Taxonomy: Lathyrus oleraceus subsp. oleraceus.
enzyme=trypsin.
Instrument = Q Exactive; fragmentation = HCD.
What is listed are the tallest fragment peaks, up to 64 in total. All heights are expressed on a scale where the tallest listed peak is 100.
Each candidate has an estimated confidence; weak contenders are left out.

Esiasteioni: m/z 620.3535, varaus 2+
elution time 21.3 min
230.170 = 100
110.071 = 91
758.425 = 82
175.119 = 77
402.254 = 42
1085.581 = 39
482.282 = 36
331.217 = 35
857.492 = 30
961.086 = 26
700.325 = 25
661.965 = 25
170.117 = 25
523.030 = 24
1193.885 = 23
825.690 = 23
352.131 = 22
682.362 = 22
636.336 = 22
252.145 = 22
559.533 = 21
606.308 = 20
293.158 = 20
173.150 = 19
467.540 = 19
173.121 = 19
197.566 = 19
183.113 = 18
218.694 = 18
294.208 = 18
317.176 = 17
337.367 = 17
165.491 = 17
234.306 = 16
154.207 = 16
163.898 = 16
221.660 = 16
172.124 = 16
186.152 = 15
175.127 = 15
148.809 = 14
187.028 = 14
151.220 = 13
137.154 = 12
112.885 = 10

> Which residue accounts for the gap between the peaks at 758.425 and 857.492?
The two peaks differ by 99.067; this matches valine (V), residue mass 99.068.

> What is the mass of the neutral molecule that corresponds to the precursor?
Using (m/z − 1.00728) × 2, the mass is 1238.692 Da.

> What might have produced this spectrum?
[+229.1629]-TAVGAEVAHR
Confidence: almost certain

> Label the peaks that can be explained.
imm. H (110.07); y1 (175.12); intact tag (230.17); b1 (331.22); b2 (402.25); y4 (482.28); y6 (682.36); b6 (758.43); b7 (857.49)